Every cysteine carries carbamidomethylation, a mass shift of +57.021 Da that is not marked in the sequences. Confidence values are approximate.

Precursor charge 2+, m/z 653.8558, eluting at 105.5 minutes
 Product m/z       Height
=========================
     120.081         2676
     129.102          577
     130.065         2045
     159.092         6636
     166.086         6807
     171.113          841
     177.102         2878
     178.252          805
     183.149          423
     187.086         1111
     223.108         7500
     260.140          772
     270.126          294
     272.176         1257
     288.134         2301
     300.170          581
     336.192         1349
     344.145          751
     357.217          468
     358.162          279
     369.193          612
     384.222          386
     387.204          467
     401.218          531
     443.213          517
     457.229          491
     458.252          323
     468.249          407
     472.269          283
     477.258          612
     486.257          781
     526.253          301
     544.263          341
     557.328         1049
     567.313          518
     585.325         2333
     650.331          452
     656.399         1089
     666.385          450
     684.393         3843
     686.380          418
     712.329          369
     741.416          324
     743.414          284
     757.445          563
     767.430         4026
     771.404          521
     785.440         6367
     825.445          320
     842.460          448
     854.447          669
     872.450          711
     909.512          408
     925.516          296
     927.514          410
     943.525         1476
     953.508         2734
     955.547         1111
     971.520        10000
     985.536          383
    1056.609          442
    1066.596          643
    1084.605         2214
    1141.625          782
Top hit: KLDEVVTWIGF
Certainty: high, 99%
Elemental formula: C63H95N13O17
Theoretical neutral mass: 1305.6969 Da
Error: +0.1 ppm
Intensity explained: 82%
Backbone bonds with an ion: 8 of 10
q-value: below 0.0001
Order taken from the database: K1-D3
Fragment ions: 166.086 is y1 +F, 223.108 is y2 +G, 336.192 is y3 +I, 357.217 is b3 +KLD, 486.257 is b4 +E, 585.325 is b5 +V, 684.393 is b6 +V, 785.440 is b7 +T, 971.520 is b8 +W, 1084.605 is b9 +I, 1141.625 is b10 +G, 468.249 is b4-H2O, 567.313 is b5-H2O, 666.385 is b6-H2O, 767.430 is b7-H2O, 384.222 is b7-H2O++, 953.508 is b8-H2O, 477.258 is b8-H2O++, 1066.596 is b9-H2O, 557.328 is a5, 656.399 is a6, 757.445 is a7, 943.525 is a8, 1056.609 is a9, 171.113 is int IG, 260.140 is int TW-CO, 270.126 is int TW-H2O, 272.176 is int WI-CO, 288.134 is int TW, 300.170 is int WI, 344.145 is int DEV, 358.162 is int LDE, 369.193 is int VTW-H2O, 387.204 is int VTW, 401.218 is int TWI, 443.213 is int DEVV, 457.229 is int LDEV, 120.081 is immonium F, 159.092 is immonium W

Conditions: Sampled organism(s): Moorella thermoacetica ATCC 39073. Sample details: strain: ATCC 39073. Digestion protease: trypsin. Acquired on Orbitrap Fusion Lumos with HCD.